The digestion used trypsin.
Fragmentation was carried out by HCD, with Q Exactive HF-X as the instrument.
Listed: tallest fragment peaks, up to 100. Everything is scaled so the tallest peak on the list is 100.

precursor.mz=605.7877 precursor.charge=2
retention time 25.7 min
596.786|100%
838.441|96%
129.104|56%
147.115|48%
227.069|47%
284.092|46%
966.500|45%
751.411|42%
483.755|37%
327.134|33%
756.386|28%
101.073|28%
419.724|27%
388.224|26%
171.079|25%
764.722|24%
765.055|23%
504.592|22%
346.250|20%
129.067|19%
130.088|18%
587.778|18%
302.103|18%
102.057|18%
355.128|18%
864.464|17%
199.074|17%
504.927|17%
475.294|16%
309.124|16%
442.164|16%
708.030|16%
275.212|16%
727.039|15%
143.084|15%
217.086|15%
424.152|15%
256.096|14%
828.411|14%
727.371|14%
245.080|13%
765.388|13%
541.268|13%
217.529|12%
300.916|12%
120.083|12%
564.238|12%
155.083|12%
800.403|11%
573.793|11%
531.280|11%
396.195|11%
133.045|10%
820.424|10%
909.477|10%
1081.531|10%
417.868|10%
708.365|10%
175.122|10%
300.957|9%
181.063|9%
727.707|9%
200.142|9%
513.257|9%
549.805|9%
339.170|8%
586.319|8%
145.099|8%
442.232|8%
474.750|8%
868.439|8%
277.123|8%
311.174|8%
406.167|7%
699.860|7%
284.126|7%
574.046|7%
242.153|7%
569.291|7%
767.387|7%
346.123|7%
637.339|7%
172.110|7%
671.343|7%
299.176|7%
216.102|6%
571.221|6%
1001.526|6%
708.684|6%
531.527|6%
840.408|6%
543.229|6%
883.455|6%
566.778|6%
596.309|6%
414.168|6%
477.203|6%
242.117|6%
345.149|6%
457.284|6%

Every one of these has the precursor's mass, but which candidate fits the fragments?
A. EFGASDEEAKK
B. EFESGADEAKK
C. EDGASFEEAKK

C, namely EDGASFEEAKK. For the b and y ions, the match counts are 7 for A, 8 for B and 14 for C.

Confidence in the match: fairly high, 90%
What each peak is: 147.115: y1, 275.212: y2, 346.250: y3, 475.294: y4, 751.411: y6, 838.441: y7, 419.724: y7^2, 909.477: y8, 966.500: y9, 483.755: y9^2, 1081.531: y10, 541.268: y10^2, 245.080: b2, 302.103: b3, 129.104: y1-H2O, 130.088: y1-NH3, 457.284: y4-H2O, 820.424: y7-H2O, 474.750: y9-H2O^2, 227.069: b2-H2O, 284.092: b3-H2O, 355.128: b4-H2O, 442.164: b5-H2O, 102.057: a1, 217.086: a2, 596.786: precursor-H2O^2, 101.073: internal-GA-CO, 129.067: internal-GA, 200.142: internal-AK, 216.102: internal-GAS, 277.123: internal-FE, 406.167: internal-FEE, 477.203: internal-FEEA, 120.083: imm. F